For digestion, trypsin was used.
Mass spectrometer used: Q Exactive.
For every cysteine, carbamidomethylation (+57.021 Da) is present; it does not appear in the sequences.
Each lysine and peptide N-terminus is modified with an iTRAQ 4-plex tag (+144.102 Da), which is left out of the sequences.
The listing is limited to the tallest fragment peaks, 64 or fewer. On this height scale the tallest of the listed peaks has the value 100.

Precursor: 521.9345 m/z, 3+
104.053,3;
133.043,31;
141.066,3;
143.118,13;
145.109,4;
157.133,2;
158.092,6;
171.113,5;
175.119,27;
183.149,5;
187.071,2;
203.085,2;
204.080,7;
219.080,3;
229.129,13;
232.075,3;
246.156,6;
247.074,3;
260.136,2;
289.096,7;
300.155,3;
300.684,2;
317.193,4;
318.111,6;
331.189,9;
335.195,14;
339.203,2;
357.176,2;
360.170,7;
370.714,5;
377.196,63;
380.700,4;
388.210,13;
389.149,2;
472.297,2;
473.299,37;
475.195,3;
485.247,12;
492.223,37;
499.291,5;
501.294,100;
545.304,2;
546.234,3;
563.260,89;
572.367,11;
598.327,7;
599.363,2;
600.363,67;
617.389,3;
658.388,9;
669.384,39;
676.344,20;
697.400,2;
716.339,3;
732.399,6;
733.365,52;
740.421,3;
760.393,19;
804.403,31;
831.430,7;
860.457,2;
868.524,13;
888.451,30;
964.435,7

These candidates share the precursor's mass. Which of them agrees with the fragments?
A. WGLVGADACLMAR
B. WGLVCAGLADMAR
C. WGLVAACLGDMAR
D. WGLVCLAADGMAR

The answer is B.

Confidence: 99%
Fragment assignments:
ion	m/z
immonium M	104.053
immonium C(cam)	133.043
GL-CO internal	143.118
tag ion	145.109
y1-NH3	158.092
GL internal	171.113
y1	175.119
AD internal	187.071
MA internal	203.085
CA-CO internal	204.080
DM-CO internal	219.080
y2-NH3	229.129
CA internal	232.075
y2	246.156
DM internal	247.074
CAG internal	289.096
LAD internal	300.155
ADM internal	318.111
b1	331.189
GLAD internal	357.176
y3-NH3	360.170
y3	377.196
b2	388.210
ADMA internal	389.149
a3	473.299
y4-NH3	475.195
y4	492.223
b3	501.294
y5-NH3	546.234
y5	563.260
a4	572.367
b4	600.363
y6	676.344
y7-NH3	716.339
a5	732.399
y7	733.365
b5	760.393
y8	804.403
b6	831.430
a7	860.457
b7	888.451
y9	964.435